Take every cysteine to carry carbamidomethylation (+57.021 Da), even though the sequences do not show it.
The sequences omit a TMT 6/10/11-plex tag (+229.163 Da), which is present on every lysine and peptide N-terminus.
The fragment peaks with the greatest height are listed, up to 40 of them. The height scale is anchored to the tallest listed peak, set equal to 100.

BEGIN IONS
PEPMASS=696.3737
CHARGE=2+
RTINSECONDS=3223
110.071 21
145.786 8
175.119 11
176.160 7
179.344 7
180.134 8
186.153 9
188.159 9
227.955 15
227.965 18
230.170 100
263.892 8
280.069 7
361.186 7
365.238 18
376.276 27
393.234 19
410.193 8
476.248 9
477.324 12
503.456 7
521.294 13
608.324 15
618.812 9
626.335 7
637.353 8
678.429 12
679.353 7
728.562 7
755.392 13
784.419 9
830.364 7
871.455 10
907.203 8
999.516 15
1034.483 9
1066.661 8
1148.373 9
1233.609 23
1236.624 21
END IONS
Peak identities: 230.17 tag ion, 376.28 y1, 393.23 b1, 365.24 a1, 608.32 b3, 999.52 y6, 521.29 b2, 755.39 b4, 477.32 y2, 871.46 y5, 784.42 y4, 637.35 y3
First choice: YQSFCTK
Reliability: confident
Modified residues: only the fixed ones; Molecular formula: C57[13C]8H100N12[15N]2O17S; Share of listed intensity explained: 48%; Measured neutral mass: 1390.733 Da; Stretches of unproven order: none

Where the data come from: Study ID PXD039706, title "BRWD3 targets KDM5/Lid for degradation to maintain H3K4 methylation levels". Organism: Drosophila melanogaster. Proteins were proteolysed with trypsin. Instrument: Orbitrap Fusion; fragmentation: HCD.